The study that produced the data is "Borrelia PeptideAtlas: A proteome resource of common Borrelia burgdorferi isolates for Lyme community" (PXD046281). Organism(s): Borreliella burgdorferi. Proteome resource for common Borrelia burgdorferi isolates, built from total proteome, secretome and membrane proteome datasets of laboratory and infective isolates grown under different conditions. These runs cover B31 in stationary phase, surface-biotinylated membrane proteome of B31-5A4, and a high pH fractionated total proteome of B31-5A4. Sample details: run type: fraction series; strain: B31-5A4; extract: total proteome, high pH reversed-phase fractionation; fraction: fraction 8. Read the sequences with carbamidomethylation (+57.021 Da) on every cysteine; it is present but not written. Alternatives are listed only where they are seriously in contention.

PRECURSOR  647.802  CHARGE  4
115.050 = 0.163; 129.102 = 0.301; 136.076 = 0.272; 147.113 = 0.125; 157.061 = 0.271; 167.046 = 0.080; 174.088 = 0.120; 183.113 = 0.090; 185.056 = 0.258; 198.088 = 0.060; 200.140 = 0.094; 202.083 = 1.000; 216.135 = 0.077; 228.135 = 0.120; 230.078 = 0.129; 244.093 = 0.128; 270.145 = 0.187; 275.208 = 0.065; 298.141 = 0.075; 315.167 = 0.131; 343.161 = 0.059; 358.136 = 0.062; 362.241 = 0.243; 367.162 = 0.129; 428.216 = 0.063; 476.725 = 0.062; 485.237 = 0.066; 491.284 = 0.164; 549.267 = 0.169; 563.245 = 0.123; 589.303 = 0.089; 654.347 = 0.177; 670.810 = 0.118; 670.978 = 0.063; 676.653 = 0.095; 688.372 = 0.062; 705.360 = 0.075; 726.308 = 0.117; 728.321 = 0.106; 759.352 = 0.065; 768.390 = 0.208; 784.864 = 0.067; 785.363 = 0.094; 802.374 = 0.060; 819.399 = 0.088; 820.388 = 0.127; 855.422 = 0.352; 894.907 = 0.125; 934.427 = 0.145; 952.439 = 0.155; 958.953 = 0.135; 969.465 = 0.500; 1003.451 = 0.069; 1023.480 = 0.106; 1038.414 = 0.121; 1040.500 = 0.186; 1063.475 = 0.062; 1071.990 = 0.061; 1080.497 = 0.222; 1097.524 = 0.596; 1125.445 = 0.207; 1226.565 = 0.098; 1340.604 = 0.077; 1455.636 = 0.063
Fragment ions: [(147.113, "y1"), (275.208, "y2"), (362.241, "y3"), (491.284, "y4"), (654.347, "y5"), (768.390, "y6"), (855.422, "y7"), (428.216, "y7^2"), (969.465, "y8"), (485.237, "y8^2"), (1040.500, "y9"), (1097.524, "y10"), (549.267, "y10^2"), (1226.565, "y11"), (1340.604, "y12"), (670.810, "y12^2"), (1455.636, "y13"), (728.321, "y13^2"), (784.864, "y14^2"), (894.907, "y16^2"), (958.953, "y17^2"), (1080.497, "y19^2"), (202.083, "b2"), (315.167, "b3"), (129.102, "y1-H2O"), (952.439, "y8-NH3"), (476.725, "y8-NH3^2"), (1023.480, "y9-NH3"), (1071.990, "y19-NH3^2"), (185.056, "b2-NH3"), (298.141, "b3-NH3"), (1003.451, "b9-NH3"), (174.088, "a2"), (200.140, "internal-NL-CO"), (216.135, "internal-SK"), (228.135, "internal-NL"), (230.078, "internal-NN(deam)"), (244.093, "internal-N(deam)Q"), (343.161, "internal-LNN(deam)"), (358.136, "internal-NN(deam)Q"), (136.076, "imm. Y"), (785.363, "y14^2 isotope")]
Best match: SNLNN(deam)QKGYLDNEGANSNYESKK - 65%; or SNLN(deam)NQKGYLDNEGANSNYESKK - 25%; or SNLNNQ(deam)KGYLDNEGANSNYESKK - 10%
Measured neutral mass: 2587.179 Da